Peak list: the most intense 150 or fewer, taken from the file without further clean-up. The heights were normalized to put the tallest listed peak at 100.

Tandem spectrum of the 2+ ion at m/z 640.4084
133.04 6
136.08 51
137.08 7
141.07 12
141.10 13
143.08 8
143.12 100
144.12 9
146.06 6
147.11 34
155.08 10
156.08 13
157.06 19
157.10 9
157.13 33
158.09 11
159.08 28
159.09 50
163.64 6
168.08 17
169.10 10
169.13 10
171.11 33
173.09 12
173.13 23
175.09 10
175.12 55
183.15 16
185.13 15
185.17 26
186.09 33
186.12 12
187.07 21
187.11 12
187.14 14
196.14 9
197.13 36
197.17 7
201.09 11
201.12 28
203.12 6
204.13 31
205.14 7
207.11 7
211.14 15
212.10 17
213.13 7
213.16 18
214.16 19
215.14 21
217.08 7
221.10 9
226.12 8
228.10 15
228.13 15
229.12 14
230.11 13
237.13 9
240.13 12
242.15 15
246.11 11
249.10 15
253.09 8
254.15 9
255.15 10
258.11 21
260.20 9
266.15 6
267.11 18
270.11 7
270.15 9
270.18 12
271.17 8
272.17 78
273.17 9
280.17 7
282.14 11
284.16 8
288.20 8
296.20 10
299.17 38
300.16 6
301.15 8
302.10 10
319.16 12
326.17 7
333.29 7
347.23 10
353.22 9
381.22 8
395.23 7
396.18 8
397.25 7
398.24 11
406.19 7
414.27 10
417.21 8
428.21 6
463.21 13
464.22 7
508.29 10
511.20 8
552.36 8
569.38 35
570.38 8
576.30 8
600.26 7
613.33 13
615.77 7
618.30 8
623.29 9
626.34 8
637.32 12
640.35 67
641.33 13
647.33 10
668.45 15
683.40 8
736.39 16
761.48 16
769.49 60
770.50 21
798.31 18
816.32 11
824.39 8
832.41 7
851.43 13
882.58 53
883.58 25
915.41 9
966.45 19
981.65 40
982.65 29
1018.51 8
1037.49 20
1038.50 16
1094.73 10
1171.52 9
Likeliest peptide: QGIVLTVPLALR
Confidence: firm
Modified residues: none; Formula: C59H106N16O15; Calculated monoisotopic mass: 1278.8024 Da; Mass error: -0.1 ppm; Intensity explained: 23%; Bond coverage: 8 of 11; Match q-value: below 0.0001; Observed mass: 1278.802 Da; Residues the ladder does not order: Q1-G2, P8-A10
Marked peaks:
ion	m/z
y7	769.49
y1	175.12
y8	882.58
y9	981.65
b3	299.17
y5	569.38
b2	186.09
y9 13C	982.65
y8 13C	883.58
y7 13C	770.50
b2-H2O	168.08
y6	668.45
int(GIV)	270.18
b3-NH3	282.14
a2	158.09
b4	398.24
y10	1094.73
y5-NH3	552.36
a3	271.17
y5 13C	570.38
b4-NH3	381.22
y2	288.20

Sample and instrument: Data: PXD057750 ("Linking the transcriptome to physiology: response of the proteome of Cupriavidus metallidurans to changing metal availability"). Origin (species): Cupriavidus metallidurans CH34. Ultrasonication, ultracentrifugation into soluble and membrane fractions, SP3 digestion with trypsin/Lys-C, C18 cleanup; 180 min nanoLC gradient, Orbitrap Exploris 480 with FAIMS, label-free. Protease: trypsin. For these measurements the instrument was Orbitrap Exploris 480 and fragmentation was done by HCD.